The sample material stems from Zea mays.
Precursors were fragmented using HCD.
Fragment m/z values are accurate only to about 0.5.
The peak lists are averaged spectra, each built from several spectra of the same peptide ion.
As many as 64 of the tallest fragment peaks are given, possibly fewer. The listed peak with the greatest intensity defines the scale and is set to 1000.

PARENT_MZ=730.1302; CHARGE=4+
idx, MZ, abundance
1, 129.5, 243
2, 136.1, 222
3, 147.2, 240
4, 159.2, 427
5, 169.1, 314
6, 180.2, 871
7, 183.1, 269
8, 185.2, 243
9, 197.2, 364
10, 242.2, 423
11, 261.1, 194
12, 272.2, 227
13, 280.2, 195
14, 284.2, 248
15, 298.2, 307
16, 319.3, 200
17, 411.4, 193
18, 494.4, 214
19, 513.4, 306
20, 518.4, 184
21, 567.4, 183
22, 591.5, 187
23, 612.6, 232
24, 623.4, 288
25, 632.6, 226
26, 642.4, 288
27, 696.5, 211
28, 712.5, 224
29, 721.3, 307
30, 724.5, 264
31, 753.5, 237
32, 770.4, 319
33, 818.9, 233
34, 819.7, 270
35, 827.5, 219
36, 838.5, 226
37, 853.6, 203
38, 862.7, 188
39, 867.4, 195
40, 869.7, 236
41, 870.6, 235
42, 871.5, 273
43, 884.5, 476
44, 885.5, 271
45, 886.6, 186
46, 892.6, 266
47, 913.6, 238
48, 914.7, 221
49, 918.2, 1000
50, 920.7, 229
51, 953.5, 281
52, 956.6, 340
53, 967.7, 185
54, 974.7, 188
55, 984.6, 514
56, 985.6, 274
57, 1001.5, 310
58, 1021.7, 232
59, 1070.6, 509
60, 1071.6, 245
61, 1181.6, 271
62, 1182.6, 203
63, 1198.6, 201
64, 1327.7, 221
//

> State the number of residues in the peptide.
Length: 26 residues.

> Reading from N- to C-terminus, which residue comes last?
Lysine, i.e. K.

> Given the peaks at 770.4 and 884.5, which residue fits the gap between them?
The spacing of 114.1 matches asparagine (N), whose residue mass is 114.0.

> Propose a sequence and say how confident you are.
IM[Oxidation]NVGRPSIPLSPVLEQWNQEGHTAK
Probability: 99%

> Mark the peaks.
y1 at 147.2, y3 at 319.3, y5 at 513.4, y6 at 642.4, y7 at 770.4, y8 at 884.5, y9 at 1070.6, y10 at 1198.6, y11 at 1327.7, y14²⁺ at 818.9, y15²⁺ at 862.7, y17²⁺ at 967.7, b2 at 261.1, b8 at 871.5, b9 at 984.6, y7-NH3 at 753.5, y10-NH3 at 1181.6, a9 at 956.6, y15-H2O²⁺ or b8-H2O at 853.6, y8-NH3 or b23³⁺ at 867.4, immonium W at 159.2, y8+i at 885.5, b9+i at 985.6, y9+i at 1071.6, y10-NH3+i at 1182.6

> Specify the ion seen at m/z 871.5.
The peak at m/z 871.5 is assigned to b8, which represents the first 8 residues (IMNVGRPS), charge 1+.

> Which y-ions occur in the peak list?
y1, y3, y5, y6, y7, y8, y9, y10, y11, y14, y15 and y17.

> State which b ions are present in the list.
b2, b8 and b9.